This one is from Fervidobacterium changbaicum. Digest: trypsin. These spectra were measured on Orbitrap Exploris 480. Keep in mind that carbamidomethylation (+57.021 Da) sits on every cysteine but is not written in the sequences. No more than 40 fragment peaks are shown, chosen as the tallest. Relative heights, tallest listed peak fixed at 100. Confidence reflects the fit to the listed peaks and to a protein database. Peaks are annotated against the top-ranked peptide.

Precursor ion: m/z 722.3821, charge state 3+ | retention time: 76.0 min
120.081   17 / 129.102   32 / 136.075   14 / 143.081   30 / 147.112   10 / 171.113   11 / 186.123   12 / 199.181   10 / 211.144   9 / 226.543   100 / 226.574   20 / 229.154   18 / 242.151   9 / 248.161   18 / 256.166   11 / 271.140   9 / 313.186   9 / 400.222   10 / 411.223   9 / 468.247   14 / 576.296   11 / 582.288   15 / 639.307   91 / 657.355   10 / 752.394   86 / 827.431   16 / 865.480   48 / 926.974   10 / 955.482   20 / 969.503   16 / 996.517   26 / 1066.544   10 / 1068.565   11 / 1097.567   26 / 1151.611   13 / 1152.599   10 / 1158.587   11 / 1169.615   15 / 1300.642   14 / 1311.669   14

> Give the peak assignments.
147.112 -> y1 | 248.161 -> y2 | 411.223 -> y3 | 468.247 -> y4 | 582.288 -> y5 | 639.307 -> y6 | 752.394 -> y7 | 865.480 -> y8 | 996.517 -> y9 | 1097.567 -> y10 | 1311.669 -> y12 | 926.974 -> y18++ | 955.482 -> y19++ | 143.081 -> b2 | 256.166 -> b3 | 313.186 -> b4 | 969.503 -> b11 | 1068.565 -> b12 | 1169.615 -> b13 | 1300.642 -> b14 | 129.102 -> y1-H2O | 1151.611 -> b13-H2O | 1152.599 -> b13-NH3 | 171.113 -> internal LG | 186.123 -> internal GK | 242.151 -> internal ALG | 136.075 -> Imm-Y

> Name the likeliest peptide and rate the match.
AALGAEGVGKDVTMIIGNGYTK [high]

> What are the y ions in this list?
y1, y2, y3, y4, y5, y6, y7, y8, y9, y10, y12, y18 and y19.